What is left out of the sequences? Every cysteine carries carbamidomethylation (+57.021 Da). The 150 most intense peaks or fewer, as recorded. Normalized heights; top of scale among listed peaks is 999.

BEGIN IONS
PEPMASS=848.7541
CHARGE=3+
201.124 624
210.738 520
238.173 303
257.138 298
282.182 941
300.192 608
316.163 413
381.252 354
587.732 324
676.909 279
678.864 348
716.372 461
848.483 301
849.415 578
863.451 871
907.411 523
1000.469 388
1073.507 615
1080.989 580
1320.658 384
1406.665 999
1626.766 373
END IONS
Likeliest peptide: VVTVFSVADGYSENNVFYGHHAK[+4.0251], 90%
Chemical formula: C116H162[2H]4N30O35
Error: +0.9 ppm
Intensity explained: 53%
Cleavages seen: 6 of 22
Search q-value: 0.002
Organism: Homo sapiens
Measured neutral mass: 2543.240 Da
Fragment assignments:
201.124  int VT
282.182  b3-H2O
300.192  b3
381.252  b4-H2O
716.372  y6
863.451  y7
1073.507  y19²⁺
1406.665  y12
1626.766  y14

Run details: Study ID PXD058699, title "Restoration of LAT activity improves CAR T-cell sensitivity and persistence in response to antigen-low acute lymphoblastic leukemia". Sample from Homo sapiens. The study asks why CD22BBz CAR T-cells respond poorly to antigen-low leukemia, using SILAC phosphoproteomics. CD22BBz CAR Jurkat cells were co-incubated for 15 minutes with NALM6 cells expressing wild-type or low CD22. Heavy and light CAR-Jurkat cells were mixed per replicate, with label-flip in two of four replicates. Proteolysis was carried out with trypsin. The instrument was Q Exactive HF-X. These are deconvoluted peaks, so an ion of higher charge, the precursor included, can appear at its 1+ m/z.